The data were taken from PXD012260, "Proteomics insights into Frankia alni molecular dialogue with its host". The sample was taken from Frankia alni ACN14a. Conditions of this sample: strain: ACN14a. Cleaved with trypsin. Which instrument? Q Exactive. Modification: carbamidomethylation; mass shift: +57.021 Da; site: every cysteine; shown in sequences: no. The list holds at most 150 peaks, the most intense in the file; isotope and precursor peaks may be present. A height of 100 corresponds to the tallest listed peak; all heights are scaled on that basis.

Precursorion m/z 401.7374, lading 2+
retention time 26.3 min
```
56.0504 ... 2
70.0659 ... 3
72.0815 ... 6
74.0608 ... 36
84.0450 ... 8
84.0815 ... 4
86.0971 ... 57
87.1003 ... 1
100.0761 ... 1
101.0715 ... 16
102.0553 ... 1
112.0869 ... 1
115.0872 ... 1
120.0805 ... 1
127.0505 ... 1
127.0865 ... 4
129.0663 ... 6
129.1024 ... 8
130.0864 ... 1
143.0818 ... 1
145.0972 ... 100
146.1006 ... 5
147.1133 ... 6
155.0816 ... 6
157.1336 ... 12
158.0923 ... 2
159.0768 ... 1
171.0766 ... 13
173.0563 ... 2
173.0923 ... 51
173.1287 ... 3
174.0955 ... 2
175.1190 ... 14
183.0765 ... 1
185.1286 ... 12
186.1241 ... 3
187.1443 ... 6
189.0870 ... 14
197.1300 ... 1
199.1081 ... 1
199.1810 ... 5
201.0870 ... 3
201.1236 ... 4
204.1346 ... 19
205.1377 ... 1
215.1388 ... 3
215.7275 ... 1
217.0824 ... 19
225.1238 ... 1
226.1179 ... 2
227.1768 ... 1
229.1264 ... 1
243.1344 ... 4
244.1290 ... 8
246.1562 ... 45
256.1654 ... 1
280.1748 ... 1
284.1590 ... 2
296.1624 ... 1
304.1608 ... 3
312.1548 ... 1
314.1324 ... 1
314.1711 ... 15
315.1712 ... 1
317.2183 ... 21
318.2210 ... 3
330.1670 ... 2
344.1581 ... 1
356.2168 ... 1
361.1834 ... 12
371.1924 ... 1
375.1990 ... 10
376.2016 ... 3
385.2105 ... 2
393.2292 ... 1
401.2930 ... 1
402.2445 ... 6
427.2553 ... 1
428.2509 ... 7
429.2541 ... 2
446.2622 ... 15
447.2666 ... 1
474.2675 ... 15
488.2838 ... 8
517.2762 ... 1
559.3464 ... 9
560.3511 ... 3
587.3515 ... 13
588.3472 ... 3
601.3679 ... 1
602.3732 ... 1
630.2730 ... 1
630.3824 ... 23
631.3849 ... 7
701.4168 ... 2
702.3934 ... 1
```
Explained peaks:
- 147.1133: y1 +K
- 204.1346: y2 +G
- 317.2183: y3 +L
- 446.2622: y4 +E
- 559.3464: y5 +I
- 280.1748: y5(2+)
- 630.3824: y6 +A
- 701.4168: y7 +A
- 173.0923: b2 +TA
- 244.1290: b3 +A
- 129.1024: y1-18
- 130.0864: y1-17
- 186.1241: y2-18
- 428.2509: y4-18
- 155.0816: b2-18
- 226.1179: b3-18
- 74.0608: a1
- 145.0972: a2
- 393.2292: precursor-17(2+)
- 115.0872: internal-AA-28
- 143.0818: internal-AA
- 157.1336: internal-AI-28
- 185.1286: internal-AI
- 215.1388: internal-IE-28
- 225.1238: internal-IE-18
- 243.1344: internal-IE
- 256.1654: internal-AAI
- 296.1624: internal-AIE-18
- 314.1711: internal-AIE
- 356.2168: internal-IEL
- 385.2105: internal-AAIE
- 427.2553: internal-AIEL
- 84.0450: imm. E-18
- 84.0815: imm. K-17
- 86.0971: imm. L/I
- 102.0553: imm. E
- 87.1003: imm. L/I+i
- 146.1006: a2+i
- 174.0955: b2+i
- 205.1377: y2+i
- 315.1712: internal-AIE+i
- 318.2210: y3+i
- 429.2541: y4-18+i
- 447.2666: y4+i
- 560.3511: y5+i
- 631.3849: y6+i
Hits:
1) TAAIELGK | 0.99
Mods: none; Chemical formula: C35H63N9O12; From protein: Short chain dehydrogenase (FRAAL3460, Q0RK55); Protein positions: 167-174; Taxon: Frankia alni; Order not fixed by the main ion series: none
Probable second peptide in the scan: TDIIDAR (2+, m/z 402.22): y1 175.1190, b2 217.0824, y2 246.1562, b3 330.1670, y3 361.1834, y4 474.2675, y5 587.3515